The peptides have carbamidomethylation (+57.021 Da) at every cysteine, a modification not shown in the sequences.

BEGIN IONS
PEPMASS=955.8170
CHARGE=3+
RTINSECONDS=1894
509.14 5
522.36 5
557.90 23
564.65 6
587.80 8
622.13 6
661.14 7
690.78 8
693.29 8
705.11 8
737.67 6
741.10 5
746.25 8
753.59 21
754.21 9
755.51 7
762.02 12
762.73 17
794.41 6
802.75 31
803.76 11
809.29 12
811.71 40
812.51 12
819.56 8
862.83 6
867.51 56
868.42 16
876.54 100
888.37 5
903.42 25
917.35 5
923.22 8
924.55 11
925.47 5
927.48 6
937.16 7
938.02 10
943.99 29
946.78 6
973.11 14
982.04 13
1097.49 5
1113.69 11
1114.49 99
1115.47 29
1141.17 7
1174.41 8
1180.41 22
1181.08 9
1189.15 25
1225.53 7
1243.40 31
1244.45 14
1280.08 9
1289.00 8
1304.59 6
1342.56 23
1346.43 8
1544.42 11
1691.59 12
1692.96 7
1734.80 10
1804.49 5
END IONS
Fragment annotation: 876.54 is b15^2+; 1114.49 is y10; 867.51 is b15-H2O^2+; 811.71 is b14^2+; 1243.40 is y11; 802.75 is b14-H2O^2+; 1115.47 is y10 13C; 903.42 is y8; 1189.15 is b21^2+; 1342.56 is y12; 557.90 is y10^2+; 1180.41 is b21-H2O^2+ or b21-NH3^2+; 762.73 is b13^2+; 973.11 is b17-H2O^2+; 1244.45 is y11 13C; 982.04 is b17^2+; 809.29 is b7-H2O; 1691.59 is y15; 1734.80 is b15-NH3; 1280.08 is b23-H2O^2+; 587.80 is b10^2+; 1174.41 is b10; 1289.00 is b23^2+; 622.13 is y11^2+; 1304.59 is b11-NH3; 1097.49 is y10-NH3; 509.14 is y9^2+
Leading candidate: QRNNKVSYAIFSDVEPNPTTDTVNR
Confidence: near certain, 99%
Other contenders: nothing close
Mods: none | Formula: C122H193N37O43 | Calculated mass: 2864.4053 Da | Precursor mass error: +8.3 ppm | Explained intensity: 67% | Bonds covered: 8 of 24 | Protein: Aldehyde-alcohol dehydrogenase (C8U37_1337, A0A2T5I843) | Location: 512-536 | Taxon: Trichococcus patagoniensis | Measured neutral mass: 2864.429 Da

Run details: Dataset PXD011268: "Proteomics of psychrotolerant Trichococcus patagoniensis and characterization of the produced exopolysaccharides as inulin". The sample was sourced from Trichococcus patagoniensis. Experimental condition: strain: DSM 18806T; material: cells; treatment: growth at 30 °C; extract: French press lysate, in-gel tryptic digest; fraction: gel slice a. enzyme=trypsin. Acquisition details: instrument LTQ Orbitrap, fragmentation CID. Expect fragment mass errors of up to 0.5 m/z.